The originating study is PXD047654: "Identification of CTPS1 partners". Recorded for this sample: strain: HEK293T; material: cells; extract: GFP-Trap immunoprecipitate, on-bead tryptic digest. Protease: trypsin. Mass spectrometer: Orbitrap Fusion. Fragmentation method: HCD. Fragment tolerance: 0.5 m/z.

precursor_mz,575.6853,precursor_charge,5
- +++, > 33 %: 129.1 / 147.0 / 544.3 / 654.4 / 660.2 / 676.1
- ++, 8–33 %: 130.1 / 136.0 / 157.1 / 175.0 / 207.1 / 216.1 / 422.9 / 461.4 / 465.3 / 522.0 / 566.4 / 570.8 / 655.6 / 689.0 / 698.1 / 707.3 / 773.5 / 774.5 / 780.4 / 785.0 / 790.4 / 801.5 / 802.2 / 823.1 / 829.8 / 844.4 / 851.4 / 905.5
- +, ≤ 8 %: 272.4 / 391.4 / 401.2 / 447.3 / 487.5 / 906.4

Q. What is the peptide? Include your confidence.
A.
1. SSSFNTGRIEHLYKNPQAHIEGNM(ox)K	near certain

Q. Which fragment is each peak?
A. {"129.1": "y1-H2O+", "136.0": "immonium Y", "147.0": "y1+", "157.1": "b2-H2O+", "175.0": "b2+", "422.9": "y7++", "447.3": "y4-H2O+", "465.3": "y4+", "570.8": "y10++", "654.4": "b17+++", "707.3": "y6+", "773.5": "y13++", "785.0": "y20+++", "823.1": "b22+++ or y21+++", "829.8": "y14++", "844.4": "y7+"}